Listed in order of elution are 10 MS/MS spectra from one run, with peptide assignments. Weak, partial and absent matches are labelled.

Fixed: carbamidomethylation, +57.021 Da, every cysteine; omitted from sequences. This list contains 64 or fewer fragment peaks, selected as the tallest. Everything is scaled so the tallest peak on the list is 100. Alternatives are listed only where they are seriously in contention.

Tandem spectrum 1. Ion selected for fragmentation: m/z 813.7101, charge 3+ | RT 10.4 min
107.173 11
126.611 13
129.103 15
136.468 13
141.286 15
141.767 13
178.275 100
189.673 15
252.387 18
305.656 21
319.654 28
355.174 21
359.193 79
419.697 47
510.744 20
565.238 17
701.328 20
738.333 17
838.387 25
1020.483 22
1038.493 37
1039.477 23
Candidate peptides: {"REQSHAEISPPAESGQAVEECK": 0.60}
Precursor neutral mass: 2438.108 Da
Fragment assignments: 565.238 y4 | 701.328 y13^2 | 319.654 b5^2 | 355.174 b6^2 | 838.387 b7 | 419.697 b7^2 | 1038.493 b9 | 129.103 y1-H2O | 1020.483 b9-H2O | 510.744 b9-H2O^2

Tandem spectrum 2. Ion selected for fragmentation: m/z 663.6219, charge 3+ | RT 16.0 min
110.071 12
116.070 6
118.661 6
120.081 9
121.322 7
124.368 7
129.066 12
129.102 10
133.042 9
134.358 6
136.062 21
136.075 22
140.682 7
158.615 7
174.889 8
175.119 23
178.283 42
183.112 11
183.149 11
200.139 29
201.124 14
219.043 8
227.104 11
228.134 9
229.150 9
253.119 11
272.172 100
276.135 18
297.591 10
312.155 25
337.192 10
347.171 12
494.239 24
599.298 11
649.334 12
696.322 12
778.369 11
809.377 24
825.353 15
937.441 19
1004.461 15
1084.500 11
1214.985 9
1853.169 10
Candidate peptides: {"KPEDPEECPEEVYDPR": 0.90}
Chemical formula: C84H125N21O33S | From protein: PSME3-interacting protein (PSME3IP1, Q9GZU8) | Taxon: Homo sapiens | Precursor neutral mass: 1987.844 Da | Stretches of unproven order: K1-E6, P9-E10, V12-D14
Fragment assignments: 175.119 y1 | 272.172 y2 | 649.334 y5 | 778.369 y6 | 1004.461 y8 | 696.322 b6 | 825.353 b7 | 337.192 b3-H2O | 227.104 b4-NH3^2 | 133.042 immonium C(cam) | 136.075 immonium Y

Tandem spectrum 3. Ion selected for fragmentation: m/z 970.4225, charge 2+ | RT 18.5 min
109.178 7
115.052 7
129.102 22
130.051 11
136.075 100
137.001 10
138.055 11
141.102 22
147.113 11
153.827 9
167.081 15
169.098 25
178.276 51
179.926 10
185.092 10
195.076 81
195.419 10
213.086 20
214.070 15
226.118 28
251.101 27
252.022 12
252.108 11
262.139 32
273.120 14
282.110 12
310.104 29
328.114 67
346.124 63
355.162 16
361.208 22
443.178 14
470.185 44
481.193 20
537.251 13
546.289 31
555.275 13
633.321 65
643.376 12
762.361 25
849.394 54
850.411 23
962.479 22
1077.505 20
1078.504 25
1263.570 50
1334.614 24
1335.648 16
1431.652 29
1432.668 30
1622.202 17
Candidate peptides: {"ETDYPAGEDLSESGQVDK": 0.99}
Chemical formula: C80H122N20O36 | From protein: C-Jun-amino-terminal kinase-interacting protein 4 (SPAG9, O60271) | Taxon: Homo sapiens | Precursor neutral mass: 1938.830 Da | Stretches of unproven order: E1-D3, G7-E8, G14-Q15
Fragment assignments: 147.113 y1 | 262.139 y2 | 361.208 y3 | 546.289 y5 | 633.321 y6 | 762.361 y7 | 849.394 y8 | 962.479 y9 | 1077.505 y10 | 1263.570 y12 | 1334.614 y13 | 1431.652 y14 | 346.124 b3 | 129.102 y1-H2O | 213.086 b2-H2O | 328.114 b3-H2O | 141.102 int(PA-CO) | 169.098 int(PA) | 226.118 int(PAG) | 273.120 int(SGQ) | 355.162 int(PAGE) | 470.185 int(PAGED) | 136.075 immonium Y | 1078.504 y10+i

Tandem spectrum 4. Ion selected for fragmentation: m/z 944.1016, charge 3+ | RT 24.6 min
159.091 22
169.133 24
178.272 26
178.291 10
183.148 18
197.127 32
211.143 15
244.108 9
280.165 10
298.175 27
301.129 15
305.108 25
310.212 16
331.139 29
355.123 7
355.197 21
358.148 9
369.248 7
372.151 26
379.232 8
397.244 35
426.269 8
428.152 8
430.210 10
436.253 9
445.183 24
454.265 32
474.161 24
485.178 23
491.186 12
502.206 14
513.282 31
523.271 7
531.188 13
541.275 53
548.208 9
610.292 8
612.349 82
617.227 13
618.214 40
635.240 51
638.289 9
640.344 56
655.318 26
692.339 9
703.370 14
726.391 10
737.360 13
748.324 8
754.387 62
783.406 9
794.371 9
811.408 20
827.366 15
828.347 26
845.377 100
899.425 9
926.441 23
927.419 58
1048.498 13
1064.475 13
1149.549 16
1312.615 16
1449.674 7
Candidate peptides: {"NEQLFAPSYTETHYTSSGNPQTTTR": 0.90}
Chemical formula: C121H180N34O45 | From protein: Disintegrin and metalloproteinase domain-containing protein 19 (ADAM19, Q9H013) | Taxon: Homo sapiens | Precursor neutral mass: 2829.283 Da | Stretches of unproven order: N1-Q3, L4-T12, S16-N19, P20-R25
Fragment assignments: 703.370 y6 | 1048.498 y10 | 1149.549 y11 | 1312.615 y12 | 1449.674 y13 | 372.151 b3 | 1064.475 b19^2 | 355.123 b3-NH3

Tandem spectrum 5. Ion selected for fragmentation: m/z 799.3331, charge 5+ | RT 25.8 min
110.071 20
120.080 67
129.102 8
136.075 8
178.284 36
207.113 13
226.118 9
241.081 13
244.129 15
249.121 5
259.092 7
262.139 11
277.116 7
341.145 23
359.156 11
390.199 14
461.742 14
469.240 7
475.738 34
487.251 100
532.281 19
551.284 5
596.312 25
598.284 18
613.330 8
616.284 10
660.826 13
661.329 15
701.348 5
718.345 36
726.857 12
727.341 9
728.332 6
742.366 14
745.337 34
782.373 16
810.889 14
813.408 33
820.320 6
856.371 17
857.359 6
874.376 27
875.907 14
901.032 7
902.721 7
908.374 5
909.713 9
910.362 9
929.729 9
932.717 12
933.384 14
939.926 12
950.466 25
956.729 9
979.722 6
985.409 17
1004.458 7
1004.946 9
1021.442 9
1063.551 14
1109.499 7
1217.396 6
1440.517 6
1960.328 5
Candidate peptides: {"LLRDDEAHLQEDQGEEECFHDCSASFEEEPGADK": 0.99}
Chemical formula: C164H242N46O67S2 | From protein: Tetratricopeptide repeat protein 1 (TTC1, Q99614) | Taxon: Homo sapiens | Precursor neutral mass: 3991.629 Da | Stretches of unproven order: L1-D5, C18-D21, S23-S25, G31-A32, D33-K34
Fragment assignments: 262.139 y2 | 390.199 y4 | 487.251 y5 | 244.129 y5^2 | 616.284 y6 | 745.337 y7 | 874.376 y8 | 1021.442 y9 | 613.330 b5 | 742.366 b6 | 813.408 b7 | 950.466 b8 | 475.738 b8^2 | 1063.551 b9 | 532.281 b9^2 | 596.312 b10^2 | 660.826 b11^2 | 718.345 b12^2 | 782.373 b13^2 | 810.889 b14^2 | 939.926 b16^2 | 1004.458 b17^2 | 856.371 b21^3 | 909.713 b22^3 | 129.102 y1-H2O | 469.240 y5-H2O | 598.284 y6-H2O | 857.359 y8-NH3 | 226.118 int(PGA) | 241.081 int(EE-H2O) | 249.121 int(FE-CO) | 259.092 int(EE) | 277.116 int(FE) | 341.145 int(PGAD) | 110.071 immonium H | 120.080 immonium F | 661.329 b11^2+i

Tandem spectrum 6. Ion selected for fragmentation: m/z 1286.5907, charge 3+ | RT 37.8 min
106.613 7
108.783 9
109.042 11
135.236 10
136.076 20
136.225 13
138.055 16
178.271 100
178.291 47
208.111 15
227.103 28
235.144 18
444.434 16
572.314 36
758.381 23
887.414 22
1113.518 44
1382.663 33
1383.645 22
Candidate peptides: {"YVQPPEM(+15.99)IGPMRPEQFSDEVEPATPEEGEPATQR": 0.30, "YVQPPEMIGPM(+15.99)RPEQFSDEVEPATPEEGEPATQR": 0.30}
Precursor neutral mass: 3856.750 Da
Fragment assignments, taking the likeliest candidate: 572.314 y5 | 758.381 y7 | 887.414 y8 | 1113.518 y10 | 1382.663 y13 | 235.144 a2 | 136.076 immonium Y

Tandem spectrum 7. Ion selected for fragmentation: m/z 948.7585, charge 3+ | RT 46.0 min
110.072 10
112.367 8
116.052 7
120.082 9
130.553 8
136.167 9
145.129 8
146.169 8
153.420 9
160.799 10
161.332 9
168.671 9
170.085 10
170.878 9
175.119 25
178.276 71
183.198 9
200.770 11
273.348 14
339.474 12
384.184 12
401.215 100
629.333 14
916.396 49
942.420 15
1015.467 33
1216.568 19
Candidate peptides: {"M(+15.99)SDEIVHNLDGCEISLVGDDLDPER": 0.60}
Precursor neutral mass: 2843.254 Da
Fragment assignments: 175.119 y1 | 401.215 y3 | 916.396 y8 | 1015.467 y9 | 384.184 y3-NH3 | 110.072 immonium H

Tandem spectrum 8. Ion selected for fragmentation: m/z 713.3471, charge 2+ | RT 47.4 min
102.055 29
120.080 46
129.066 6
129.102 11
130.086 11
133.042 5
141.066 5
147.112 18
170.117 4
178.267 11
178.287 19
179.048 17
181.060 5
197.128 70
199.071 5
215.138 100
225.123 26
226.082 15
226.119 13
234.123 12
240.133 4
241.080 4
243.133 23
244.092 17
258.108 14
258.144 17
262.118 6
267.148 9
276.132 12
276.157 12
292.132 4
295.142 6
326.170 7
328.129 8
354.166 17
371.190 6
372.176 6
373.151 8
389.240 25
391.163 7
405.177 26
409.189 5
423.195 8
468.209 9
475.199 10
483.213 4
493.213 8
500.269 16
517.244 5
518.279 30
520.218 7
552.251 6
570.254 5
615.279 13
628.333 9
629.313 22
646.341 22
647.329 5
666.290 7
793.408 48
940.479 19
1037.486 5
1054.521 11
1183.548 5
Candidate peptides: {"ELENFFQELEK": 0.99}
Chemical formula: C65H96N14O22 | From protein: Calretinin (CALB2, P22676) | Taxon: Homo sapiens | Precursor neutral mass: 1424.680 Da | Stretches of unproven order: E1-L2
Fragment assignments: 147.112 y1 | 276.157 y2 | 389.240 y3 | 518.279 y4 | 646.341 y5 | 793.408 y6 | 940.479 y7 | 1054.521 y8 | 1183.548 y9 | 243.133 b2 | 372.176 b3 | 129.102 y1-H2O | 130.086 y1-NH3 | 258.144 y2-H2O | 500.269 y4-H2O | 628.333 y5-H2O | 629.313 y5-NH3 | 1037.486 y8-NH3 | 225.123 b2-H2O | 354.166 b3-H2O | 468.209 b4-H2O | 615.279 b5-H2O | 102.055 a1 | 215.138 a2 | 226.082 int(EN-H2O) | 234.123 int(NF-CO) | 244.092 int(EN) | 258.108 int(QE) | 262.118 int(NF) | 267.148 int(FF-CO) | 276.132 int(FQ) | 295.142 int(FF) | 371.190 int(QEL) | 373.151 int(ENF-H2O) | 391.163 int(ENF) | 405.177 int(FQE) | 409.189 int(NFF) | 120.080 immonium F

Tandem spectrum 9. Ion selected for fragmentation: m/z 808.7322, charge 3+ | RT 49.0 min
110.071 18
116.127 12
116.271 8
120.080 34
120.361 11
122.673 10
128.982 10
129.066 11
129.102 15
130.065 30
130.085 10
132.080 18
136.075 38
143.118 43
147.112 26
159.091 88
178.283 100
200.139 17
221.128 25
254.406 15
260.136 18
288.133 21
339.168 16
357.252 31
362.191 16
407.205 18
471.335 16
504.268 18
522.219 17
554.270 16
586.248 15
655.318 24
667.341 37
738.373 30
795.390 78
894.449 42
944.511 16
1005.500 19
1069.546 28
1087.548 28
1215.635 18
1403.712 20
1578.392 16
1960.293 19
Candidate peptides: {"FTPTHAFLATWEQVGAYEEVK": 0.90}
Chemical formula: C114H162N26O33 | From protein: Nidogen-2 (NID2, Q14112) | Taxon: Homo sapiens | Precursor neutral mass: 2423.175 Da | Stretches of unproven order: F1-A6, F7-T10, W11-Q13, E18-V20
Fragment assignments: 147.112 y1 | 504.268 y4 | 667.341 y5 | 738.373 y6 | 795.390 y7 | 894.449 y8 | 655.318 b6 | 1087.548 b10 | 129.102 y1-H2O | 130.085 y1-NH3 | 1005.500 y9-NH3 | 1069.546 b10-H2O | 221.128 a2 | 129.066 int(GA) | 288.133 int(TW) | 407.205 int(PTHA) | 554.270 int(PTHAF) | 110.071 immonium H | 120.080 immonium F | 136.075 immonium Y | 159.091 immonium W

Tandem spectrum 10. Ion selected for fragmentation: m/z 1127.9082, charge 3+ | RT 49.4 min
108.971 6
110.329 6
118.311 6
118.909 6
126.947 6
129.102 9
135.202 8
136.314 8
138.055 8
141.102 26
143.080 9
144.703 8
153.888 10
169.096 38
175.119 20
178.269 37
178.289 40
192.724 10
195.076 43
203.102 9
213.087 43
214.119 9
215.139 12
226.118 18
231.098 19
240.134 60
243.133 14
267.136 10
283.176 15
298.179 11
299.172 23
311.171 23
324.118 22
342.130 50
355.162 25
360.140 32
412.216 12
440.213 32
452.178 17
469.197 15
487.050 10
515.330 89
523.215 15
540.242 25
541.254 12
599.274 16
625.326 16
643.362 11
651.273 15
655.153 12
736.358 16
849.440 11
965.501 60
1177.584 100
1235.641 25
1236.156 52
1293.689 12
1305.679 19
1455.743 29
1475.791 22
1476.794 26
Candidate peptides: {"ETELPAAAEPGAENALTLQGLKPDTAYDLQVR": 0.90}
Chemical formula: C147H237N39O52 | From protein: Receptor-type tyrosine-protein phosphatase S (PTPRS, Q13332) | Taxon: Homo sapiens | Precursor neutral mass: 3380.703 Da | Stretches of unproven order: E1-T2, L4-E9, P10-Q19, G20-L21, P23-D24, T25-D28, L29-V31
Fragment assignments: 175.119 y1 | 515.330 y4 | 965.501 y8 | 1177.584 y10 | 1305.679 y11 | 1475.791 y13 | 1235.641 y23^2 | 231.098 b2 | 360.140 b3 | 213.087 b2-H2O | 342.130 b3-H2O | 203.102 a2 | 214.119 int(AAA) | 226.118 int(PGA) | 240.134 int(PAA) | 299.172 int(NAL) | 311.171 int(PAAA) | 355.162 int(AEPG) | 440.213 int(PAAAE) | 540.242 int(PGAENA) | 1476.794 y13+i

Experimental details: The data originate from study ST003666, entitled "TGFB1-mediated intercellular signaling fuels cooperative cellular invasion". The specimen is from Homo sapiens. Conditions of this sample: material: conditioned medium; strain: leader subpopulation. Enzyme: trypsin. The spectra come from Thermo Orbitrap Fusion Lumos Tribrid, and fragmentation was by HCD.